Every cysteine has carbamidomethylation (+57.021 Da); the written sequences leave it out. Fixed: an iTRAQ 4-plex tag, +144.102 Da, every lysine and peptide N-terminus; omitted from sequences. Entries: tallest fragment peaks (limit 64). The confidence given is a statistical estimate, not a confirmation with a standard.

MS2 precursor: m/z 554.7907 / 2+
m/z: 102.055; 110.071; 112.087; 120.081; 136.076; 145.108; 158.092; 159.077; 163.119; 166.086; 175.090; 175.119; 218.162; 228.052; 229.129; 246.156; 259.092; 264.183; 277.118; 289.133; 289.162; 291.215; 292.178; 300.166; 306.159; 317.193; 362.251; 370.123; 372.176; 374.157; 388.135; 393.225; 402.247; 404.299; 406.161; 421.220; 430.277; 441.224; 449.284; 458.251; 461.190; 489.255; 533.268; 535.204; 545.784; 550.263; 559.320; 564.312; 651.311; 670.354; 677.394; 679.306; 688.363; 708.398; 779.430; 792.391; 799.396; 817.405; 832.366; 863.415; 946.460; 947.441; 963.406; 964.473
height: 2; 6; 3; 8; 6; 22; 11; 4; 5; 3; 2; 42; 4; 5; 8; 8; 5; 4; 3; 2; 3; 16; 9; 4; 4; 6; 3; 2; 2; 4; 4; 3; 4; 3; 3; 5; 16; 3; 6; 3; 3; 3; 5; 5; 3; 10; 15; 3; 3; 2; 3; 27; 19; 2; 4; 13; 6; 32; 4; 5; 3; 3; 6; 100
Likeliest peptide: FEEELAAR
Assignment confidence: very strong, 99%
Modifications: only the fixed ones
Chemical formula: C46[13C]3H77N12[15N]O16
Theoretical neutral mass: 1107.5682 Da
Error: -1.2 ppm
Explained intensity: 55%
Bond coverage: 7 of 7
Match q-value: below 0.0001
Protein match: Nucleobindin-1 (Nucb1, Q02819)
Protein's organism: Mus musculus
Precursor neutral mass: 1107.567 Da
Residues the ladder does not order: none
Interpreted peaks:
mz,ion
102.055,immonium E
112.087,immonium R-17
120.081,immonium F
145.108,tag ion
158.092,y1-17
175.119,y1
229.129,y2-17
246.156,y2
259.092,internal EE
264.183,a1
292.178,b1
300.166,y3-17
317.193,y3
370.123,internal EEE-18
372.176,internal EEL
388.135,internal EEE
393.225,a2
421.220,b2
430.277,y4
545.784,precursor-18^2+
550.263,b3
559.320,y5
651.311,a4
670.354,y6-18
679.306,b4
688.363,y6
792.391,b5
799.396,y7-18
817.405,y7

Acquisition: The sample material stems from Mus musculus. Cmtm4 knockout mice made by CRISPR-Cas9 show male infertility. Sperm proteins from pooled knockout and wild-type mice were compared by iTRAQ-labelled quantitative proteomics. The sample: material: sperm; itraq mix: Cmtm4 knockout and wild type. The sample was digested using trypsin. Recorded on Q Exactive.